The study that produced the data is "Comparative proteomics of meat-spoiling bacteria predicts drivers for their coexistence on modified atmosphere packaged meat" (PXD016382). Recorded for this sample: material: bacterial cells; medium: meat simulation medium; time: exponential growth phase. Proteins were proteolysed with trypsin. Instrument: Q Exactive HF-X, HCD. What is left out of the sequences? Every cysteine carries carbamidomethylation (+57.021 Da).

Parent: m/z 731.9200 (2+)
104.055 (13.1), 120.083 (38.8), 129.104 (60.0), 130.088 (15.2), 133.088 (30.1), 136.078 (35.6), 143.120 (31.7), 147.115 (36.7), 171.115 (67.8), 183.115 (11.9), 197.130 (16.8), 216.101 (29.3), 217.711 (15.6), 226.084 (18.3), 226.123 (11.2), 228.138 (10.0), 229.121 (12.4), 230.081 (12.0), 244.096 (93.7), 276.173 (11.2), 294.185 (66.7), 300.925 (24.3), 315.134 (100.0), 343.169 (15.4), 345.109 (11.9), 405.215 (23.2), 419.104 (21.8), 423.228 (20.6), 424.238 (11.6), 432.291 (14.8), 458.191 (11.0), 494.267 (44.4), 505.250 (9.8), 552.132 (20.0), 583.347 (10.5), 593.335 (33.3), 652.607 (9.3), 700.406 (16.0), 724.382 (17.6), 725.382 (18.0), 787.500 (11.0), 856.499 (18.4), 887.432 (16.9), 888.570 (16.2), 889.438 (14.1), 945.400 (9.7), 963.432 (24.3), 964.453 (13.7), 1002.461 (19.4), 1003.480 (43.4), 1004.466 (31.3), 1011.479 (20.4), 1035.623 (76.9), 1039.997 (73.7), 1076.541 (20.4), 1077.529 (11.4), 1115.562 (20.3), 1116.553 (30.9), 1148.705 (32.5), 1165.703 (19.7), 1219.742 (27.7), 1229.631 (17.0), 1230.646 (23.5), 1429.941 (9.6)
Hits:
#1 NEAIFTEILTAIK 90%
Calculated mass: 1461.8079 Da | Explained intensity: 34% | Bonds covered: 6 of 12 | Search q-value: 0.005 | Source protein: DHH family phosphoesterase (CKN69_12335, A0A7Z8CWL4) | Position in protein: 2-14 | Protein's organism: Carnobacterium divergens
Peaks accounted for: 147.115 = y1, 432.291 = y4, 787.500 = y7, 1035.623 = y9, 1148.705 = y10, 1219.742 = y11, 244.096 = b2, 315.134 = b3, 129.104 = y1-H2O, 130.088 = y1-NH3, 226.084 = b2-H2O, 1115.562 = b10-NH3, 216.101 = a2, 120.083 = F immonium